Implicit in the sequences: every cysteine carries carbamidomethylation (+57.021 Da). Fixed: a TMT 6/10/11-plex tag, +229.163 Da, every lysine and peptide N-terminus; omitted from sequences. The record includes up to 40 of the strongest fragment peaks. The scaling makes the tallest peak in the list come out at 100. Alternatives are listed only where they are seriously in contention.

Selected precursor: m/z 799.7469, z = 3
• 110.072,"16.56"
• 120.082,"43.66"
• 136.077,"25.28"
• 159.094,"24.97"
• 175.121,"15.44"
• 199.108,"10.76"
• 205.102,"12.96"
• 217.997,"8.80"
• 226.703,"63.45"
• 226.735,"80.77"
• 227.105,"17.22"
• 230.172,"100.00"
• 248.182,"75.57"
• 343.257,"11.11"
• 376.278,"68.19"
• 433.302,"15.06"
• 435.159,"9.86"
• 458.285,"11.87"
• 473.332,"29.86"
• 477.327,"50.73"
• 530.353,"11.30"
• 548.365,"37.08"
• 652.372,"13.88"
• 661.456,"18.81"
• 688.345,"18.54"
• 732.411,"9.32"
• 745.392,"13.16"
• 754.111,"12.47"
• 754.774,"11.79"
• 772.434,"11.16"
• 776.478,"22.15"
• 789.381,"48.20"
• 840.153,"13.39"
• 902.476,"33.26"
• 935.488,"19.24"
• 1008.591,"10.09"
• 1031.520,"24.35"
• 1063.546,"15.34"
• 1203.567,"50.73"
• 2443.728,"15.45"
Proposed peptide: IDDDTLEGDVSTMDLATK - 99%
PTMs: only the fixed ones
Theoretical neutral mass: 2396.2034 Da
Precursor error: +6.4 ppm
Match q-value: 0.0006
Neutral mass: 2396.219 Da
Ions assigned: 230.17 -> tag ion | 376.28 -> y(1) | 477.33 -> y(2) | 1203.57 -> b(9) | 548.37 -> y(3) | 902.48 -> b(6) | 1031.52 -> b(7) | 776.48 -> y(5) | 661.46 -> y(4) | 688.35 -> b(4) | 458.29 -> b(2) | 530.35 -> y(3)-H2O | 343.26 -> b(1) | 435.16 -> internal STMD

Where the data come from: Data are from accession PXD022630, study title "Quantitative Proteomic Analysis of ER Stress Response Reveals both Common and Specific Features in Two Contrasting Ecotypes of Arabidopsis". The sample was sourced from Arabidopsis thaliana. The sample: material: whole seedlings. Protease used: trypsin. Which instrument and fragmentation? Q Exactive and HCD.